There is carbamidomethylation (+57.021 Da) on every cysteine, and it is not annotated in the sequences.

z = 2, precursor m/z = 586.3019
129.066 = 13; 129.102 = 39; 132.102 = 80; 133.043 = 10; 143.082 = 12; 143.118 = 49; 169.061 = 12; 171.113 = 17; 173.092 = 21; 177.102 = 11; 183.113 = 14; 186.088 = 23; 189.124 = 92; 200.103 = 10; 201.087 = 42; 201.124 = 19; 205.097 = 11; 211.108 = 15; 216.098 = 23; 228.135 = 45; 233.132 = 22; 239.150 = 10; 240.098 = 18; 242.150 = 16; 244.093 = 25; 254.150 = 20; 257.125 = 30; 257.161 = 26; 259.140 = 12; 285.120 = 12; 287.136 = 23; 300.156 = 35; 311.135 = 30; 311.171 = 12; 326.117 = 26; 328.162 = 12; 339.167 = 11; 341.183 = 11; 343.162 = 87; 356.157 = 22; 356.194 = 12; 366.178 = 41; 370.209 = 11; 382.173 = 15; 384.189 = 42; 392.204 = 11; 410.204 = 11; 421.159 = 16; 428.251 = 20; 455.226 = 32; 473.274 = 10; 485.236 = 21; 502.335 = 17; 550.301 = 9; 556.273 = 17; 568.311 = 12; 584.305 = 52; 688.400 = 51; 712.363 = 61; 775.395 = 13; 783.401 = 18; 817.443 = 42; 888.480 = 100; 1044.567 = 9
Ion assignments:
y1	132.102
y2-H2O	171.113
y2	189.124
b2-NH3	211.108
b2	228.135
y3-H2O	300.156
internal QQA	328.162
b3	343.162
internal IQQ	370.209
internal QDIQ	485.236
b5	584.305
b6	712.363
b7	783.401
Top hit: VQDIQQAAEGL (prob. 99%)
Mods: none | Error: +1.0 ppm | Backbone bonds with an ion: 7 of 10 | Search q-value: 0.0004 | Observed mass: 1170.589 Da | Order taken from the database: V1-Q2, I4-Q5, A8-E9

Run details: The sample comes from Caenorhabditis elegans. The sample: strain: syp-4::ha(ie29); gfp::cosa-1(meIs8); genotype: HA-tagged SYP-4, GFP-tagged COSA-1; material: meiotic nuclei from germline; time: young adult (48 hours after L1); medium: peptone-enriched nematode growth medium with E. coli OP50; treatment: bait: anti-HA antibody (SYP-4::HA); extract: anti-HA immunoprecipitation, in-gel digestion. The proteins had been digested by chymotrypsin.